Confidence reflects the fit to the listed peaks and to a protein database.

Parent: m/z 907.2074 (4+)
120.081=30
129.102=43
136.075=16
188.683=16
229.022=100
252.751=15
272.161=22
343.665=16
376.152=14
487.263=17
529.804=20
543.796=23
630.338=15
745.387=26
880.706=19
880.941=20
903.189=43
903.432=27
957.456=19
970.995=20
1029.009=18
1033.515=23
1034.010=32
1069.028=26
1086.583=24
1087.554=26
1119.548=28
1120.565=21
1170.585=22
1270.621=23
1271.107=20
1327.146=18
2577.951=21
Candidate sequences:
1. KVQRAVC(cam)MLSNTTAIAEAWARLDHKFDLM(ox)YA | 0.60
Precursor neutral mass: 3624.800 Da
Interpreted peaks: F immonium 120.081, Y immonium 136.075, int(DLM(ox)) 376.152, b8++ 487.263, b9++ 543.796, b13++ 745.387, y7 903.432, y17++ 1033.515, y17++ 13C 1034.010, y18++ 1069.028, b9 1086.583, y19-CH4SO++ 1087.554, y19++ 1119.548, b21-H2O++ 1170.585, y22++ 1270.621, y23++ 1327.146

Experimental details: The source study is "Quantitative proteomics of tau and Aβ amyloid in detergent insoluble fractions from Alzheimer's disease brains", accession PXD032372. Species of origin: Homo sapiens. Recorded for this sample: material: frontal cortex; clinical group: Alzheimer's disease. Proteins were digested with Lys-N. MS2 spectra: HCD, acquired on Orbitrap Eclipse.